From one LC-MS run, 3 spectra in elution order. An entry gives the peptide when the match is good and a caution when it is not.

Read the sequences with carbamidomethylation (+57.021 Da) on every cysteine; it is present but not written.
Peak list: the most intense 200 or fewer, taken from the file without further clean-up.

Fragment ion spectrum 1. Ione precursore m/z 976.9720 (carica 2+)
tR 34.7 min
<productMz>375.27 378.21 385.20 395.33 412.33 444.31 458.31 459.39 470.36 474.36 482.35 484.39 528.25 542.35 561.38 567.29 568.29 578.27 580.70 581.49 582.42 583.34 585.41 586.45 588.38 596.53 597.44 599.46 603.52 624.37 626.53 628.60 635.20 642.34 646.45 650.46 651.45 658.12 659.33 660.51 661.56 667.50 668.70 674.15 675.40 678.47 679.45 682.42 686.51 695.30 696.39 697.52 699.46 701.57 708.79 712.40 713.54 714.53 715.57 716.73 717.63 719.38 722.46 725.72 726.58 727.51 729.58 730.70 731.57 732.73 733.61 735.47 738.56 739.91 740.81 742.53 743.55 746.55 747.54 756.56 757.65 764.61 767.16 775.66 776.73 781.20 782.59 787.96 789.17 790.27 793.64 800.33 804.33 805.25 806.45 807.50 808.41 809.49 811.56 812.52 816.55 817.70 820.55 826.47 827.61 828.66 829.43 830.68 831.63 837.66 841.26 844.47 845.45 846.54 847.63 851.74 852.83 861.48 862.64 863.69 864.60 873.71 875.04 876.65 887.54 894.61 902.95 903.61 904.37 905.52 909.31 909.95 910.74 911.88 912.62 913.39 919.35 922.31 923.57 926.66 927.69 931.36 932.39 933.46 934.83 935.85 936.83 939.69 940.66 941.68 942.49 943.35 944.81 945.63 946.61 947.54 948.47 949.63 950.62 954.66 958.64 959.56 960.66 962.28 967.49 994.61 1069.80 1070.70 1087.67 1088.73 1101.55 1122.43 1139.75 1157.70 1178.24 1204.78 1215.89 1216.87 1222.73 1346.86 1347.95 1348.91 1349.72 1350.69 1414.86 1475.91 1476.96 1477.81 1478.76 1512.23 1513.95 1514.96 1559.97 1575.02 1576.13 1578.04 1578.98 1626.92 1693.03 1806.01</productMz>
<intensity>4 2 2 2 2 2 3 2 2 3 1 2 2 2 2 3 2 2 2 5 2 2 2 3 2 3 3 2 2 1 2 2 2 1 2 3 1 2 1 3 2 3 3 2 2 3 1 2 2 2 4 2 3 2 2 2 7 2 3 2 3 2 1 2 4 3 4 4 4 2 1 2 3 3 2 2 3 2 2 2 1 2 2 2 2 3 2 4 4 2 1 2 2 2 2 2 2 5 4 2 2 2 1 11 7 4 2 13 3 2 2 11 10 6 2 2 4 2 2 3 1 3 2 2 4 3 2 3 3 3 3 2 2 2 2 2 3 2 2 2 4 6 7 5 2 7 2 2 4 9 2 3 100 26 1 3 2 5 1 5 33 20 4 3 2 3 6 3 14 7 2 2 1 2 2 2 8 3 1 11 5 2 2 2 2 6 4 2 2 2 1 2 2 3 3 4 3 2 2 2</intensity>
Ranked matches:
1. M(ox)TEVEMKEQVQEVLDK picked at isotope +1, 0.99
Formula: C81H138N20O31S2
Matched intensity: 23%
Backbone bonds with an ion: 10 of 15
Fragment ions: 474.36 y4, 586.45 y5-NH3, 713.54 y6-H2O, 731.57 y6, 830.68 y7, 831.63 y7 iso1, 940.66 y8-H2O, 941.68 y8-NH3, 942.49 y8-NH3 iso1, 958.64 y8, 959.56 y8 iso1, 994.61 b8, 1087.67 y9, 1088.73 y9 iso1, 1215.89 y10, 1216.87 y10 iso1, 1346.86 y11, 1347.95 y11 iso1, 1475.91 y12, 1476.96 y12 iso1, 1575.02 y13, 1576.13 y13 iso1, 1806.01 b15

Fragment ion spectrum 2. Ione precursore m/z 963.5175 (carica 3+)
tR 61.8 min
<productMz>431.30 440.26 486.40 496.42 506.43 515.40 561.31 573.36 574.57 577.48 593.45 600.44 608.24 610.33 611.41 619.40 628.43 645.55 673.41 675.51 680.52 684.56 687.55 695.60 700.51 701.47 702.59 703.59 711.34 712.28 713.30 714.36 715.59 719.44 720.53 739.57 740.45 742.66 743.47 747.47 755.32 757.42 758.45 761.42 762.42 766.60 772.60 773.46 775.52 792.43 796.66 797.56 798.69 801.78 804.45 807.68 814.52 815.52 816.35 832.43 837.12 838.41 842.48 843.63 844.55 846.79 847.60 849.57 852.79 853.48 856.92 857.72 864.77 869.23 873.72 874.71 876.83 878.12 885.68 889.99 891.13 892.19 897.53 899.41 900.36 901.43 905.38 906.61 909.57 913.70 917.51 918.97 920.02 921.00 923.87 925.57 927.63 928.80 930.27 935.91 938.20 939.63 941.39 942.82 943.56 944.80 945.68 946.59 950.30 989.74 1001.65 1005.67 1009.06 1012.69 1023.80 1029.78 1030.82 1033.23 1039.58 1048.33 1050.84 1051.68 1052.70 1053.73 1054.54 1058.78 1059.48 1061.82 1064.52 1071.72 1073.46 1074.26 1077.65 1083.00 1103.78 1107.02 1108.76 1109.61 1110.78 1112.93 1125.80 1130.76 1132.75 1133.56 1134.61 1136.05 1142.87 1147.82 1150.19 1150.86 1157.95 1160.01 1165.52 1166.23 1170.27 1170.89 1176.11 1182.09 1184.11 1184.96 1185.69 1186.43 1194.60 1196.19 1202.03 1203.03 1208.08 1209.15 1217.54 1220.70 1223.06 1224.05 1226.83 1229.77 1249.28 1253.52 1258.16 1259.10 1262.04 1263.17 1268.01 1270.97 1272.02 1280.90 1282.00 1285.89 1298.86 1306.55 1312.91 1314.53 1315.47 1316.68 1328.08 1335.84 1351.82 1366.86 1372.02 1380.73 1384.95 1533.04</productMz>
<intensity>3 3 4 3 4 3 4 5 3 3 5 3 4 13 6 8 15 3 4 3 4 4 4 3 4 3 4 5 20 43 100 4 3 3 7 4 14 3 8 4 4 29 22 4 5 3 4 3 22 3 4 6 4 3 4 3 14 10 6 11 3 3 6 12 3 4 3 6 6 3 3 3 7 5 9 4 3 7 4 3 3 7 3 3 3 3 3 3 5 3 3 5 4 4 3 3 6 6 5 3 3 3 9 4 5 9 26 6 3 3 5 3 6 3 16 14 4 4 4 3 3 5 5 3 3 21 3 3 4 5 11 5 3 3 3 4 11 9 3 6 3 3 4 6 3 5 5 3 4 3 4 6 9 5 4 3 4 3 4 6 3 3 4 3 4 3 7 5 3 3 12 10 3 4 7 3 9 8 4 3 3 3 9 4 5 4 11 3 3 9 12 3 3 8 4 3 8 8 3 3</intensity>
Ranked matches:
1. KMLADLAVNDLTAFNQ(deam)LADAAKAQLNK, 0.55
2. KMLADLAVNDLTAFN(deam)QLADAAKAQLNK, 0.30
3. KMLADLAVNDLTAFNQLADAAKAQLNK picked at isotope +1, 0.05
Protein match: Large ribosomal subunit protein bL20 (rplT, P55873)
Position in protein: 93-119
Fragment ions under the best match: 573.36 y5, 814.52 a8, 842.48 b8, 843.63 y8, 844.55 y8 iso1, 1023.80 b19(2+), 1029.78 y10, 1030.82 y10 iso1, 1073.46 y20(2+), 1165.52 y22(2+), 1223.06 y23(2+), 1258.16 b24(2+), 1315.47 y25(2+), 1380.73 y26(2+)

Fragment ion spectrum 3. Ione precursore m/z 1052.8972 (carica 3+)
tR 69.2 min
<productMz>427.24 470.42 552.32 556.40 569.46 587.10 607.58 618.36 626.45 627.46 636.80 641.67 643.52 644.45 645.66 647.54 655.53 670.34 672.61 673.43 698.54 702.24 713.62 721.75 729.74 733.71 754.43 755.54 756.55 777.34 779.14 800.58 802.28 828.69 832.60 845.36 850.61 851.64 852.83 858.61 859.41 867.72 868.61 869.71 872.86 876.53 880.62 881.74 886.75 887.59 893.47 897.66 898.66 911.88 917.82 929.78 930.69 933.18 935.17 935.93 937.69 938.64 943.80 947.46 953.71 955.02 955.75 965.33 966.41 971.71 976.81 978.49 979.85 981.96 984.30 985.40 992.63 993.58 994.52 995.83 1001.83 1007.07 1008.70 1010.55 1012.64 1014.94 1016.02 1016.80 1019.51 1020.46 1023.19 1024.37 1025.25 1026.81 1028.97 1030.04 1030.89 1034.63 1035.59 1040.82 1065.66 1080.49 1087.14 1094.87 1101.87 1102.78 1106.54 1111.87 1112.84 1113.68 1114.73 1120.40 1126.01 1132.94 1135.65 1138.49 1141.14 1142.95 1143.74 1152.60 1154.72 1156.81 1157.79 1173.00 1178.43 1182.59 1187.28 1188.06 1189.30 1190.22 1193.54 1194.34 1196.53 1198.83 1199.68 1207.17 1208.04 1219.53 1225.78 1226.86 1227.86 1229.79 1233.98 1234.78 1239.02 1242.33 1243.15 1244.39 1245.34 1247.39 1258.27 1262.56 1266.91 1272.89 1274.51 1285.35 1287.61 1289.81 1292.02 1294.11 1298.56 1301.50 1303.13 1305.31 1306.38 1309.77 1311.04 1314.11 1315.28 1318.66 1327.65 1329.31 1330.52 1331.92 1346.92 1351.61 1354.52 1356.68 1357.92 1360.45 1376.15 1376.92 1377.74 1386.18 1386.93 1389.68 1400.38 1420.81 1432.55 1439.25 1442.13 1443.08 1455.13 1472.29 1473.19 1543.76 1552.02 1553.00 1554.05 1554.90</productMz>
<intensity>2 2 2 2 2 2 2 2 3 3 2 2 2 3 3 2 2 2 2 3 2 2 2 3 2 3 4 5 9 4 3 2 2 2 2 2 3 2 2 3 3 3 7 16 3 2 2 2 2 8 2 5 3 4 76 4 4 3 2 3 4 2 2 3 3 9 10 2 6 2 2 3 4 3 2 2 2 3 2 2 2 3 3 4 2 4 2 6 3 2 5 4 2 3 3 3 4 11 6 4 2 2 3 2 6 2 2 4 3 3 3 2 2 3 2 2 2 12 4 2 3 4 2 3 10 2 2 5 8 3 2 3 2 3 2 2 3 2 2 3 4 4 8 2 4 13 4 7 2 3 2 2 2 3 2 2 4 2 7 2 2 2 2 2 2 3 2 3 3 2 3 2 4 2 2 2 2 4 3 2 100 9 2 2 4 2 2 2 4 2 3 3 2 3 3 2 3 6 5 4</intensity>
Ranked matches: unknown

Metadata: The sample comes from Bacillus subtilis subsp. subtilis str. 168. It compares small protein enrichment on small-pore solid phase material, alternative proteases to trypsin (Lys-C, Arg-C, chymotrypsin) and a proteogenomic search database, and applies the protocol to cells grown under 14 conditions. Sample details: strain: 168 trp+; material: cells (intracellular proteins); extract: Arg-C digest; method: LTQ Orbitrap Elite, CID. The peptides come from proteins digested with trypsin. The technique used to fragment the peptides was CID. Fragment m/z values are accurate only to about 0.5.